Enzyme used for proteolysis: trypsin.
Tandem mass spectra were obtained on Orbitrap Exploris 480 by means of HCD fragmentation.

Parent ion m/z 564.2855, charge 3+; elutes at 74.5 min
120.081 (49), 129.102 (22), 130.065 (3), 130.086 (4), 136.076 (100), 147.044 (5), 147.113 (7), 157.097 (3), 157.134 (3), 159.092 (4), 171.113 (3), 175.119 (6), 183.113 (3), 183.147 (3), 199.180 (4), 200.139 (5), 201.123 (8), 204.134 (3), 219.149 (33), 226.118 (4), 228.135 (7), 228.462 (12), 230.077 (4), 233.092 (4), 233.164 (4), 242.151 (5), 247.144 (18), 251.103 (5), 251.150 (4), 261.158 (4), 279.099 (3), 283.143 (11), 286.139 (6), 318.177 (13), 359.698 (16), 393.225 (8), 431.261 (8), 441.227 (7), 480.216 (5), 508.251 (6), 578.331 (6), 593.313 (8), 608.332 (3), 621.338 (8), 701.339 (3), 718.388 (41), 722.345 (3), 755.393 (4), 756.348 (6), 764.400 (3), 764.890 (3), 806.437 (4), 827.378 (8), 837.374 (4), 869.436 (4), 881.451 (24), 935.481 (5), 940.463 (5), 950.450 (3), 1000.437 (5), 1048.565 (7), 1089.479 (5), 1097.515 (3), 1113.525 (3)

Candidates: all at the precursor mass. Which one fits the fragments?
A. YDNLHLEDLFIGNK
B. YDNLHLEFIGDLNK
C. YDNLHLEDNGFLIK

A; YDNLHLEDLFIGNK. In terms of matched b and y ions, the counts are 13 for A, 8 for B and 8 for C.

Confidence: confident, 99%
Labelled peaks: y(1) = 147.113, y(2) = 261.158, y(3) = 318.177, y(4) = 431.261, y(5) = 578.331, y(7) = 806.437, y(8) = 935.481, y(9) = 1048.565, y(10)++ = 593.313, y(13)++ = 764.400, b(2) = 279.099, b(8) = 1000.437, b(9) = 1113.525, y(1)-H2O = 129.102, y(1)-NH3 = 130.086, y(13)-H2O++ = 755.393, a(2) = 251.103, int(IG) = 171.113, int(NL-CO) = 200.139, int(NL) = 228.135, int(DN) = 230.077, int(LH) = 251.150, F immonium = 120.081, Y immonium = 136.076